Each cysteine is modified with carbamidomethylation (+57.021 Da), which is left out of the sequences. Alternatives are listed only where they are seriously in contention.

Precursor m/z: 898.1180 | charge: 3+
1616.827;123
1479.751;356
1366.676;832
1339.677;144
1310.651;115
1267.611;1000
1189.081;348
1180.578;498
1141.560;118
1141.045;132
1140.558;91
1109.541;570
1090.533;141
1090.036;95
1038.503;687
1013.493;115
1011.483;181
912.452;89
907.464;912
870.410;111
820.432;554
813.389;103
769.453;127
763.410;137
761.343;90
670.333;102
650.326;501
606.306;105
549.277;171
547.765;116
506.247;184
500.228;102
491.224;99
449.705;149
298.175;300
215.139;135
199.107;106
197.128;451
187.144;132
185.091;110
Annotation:
ion	m/z
a2+	187.14
b2-H2O+	197.13
internal-TP	199.11
b2+	215.14
b3-H2O+	298.18
y4+	549.28
y5+	650.33
y6+	763.41
y7+	820.43
y8+	907.46
b20-NH3++	1013.49
y9+	1038.50
y20++	1090.04
y20++ isotope	1090.53
y10+	1109.54
y21++	1140.56
y11+	1180.58
y22++	1189.08
y12+	1267.61
y13+	1366.68
y14+	1479.75
y15+	1616.83
Shortlist:
1. LTTPTYGDLNHIVSAAMSGITTCLR	0.50
2. LTTPTYGDLNHLVSAAMSGITTCLR	0.50
Measured neutral mass: 2691.332 Da

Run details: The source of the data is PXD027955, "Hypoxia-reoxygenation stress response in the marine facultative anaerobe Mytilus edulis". The origin of the sample is Mytilus edulis. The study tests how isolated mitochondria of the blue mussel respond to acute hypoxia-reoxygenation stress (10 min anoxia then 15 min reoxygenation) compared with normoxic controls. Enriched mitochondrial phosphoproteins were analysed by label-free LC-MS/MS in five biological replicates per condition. Digestion was done with trypsin. Measurements were performed with Q Exactive as the instrument.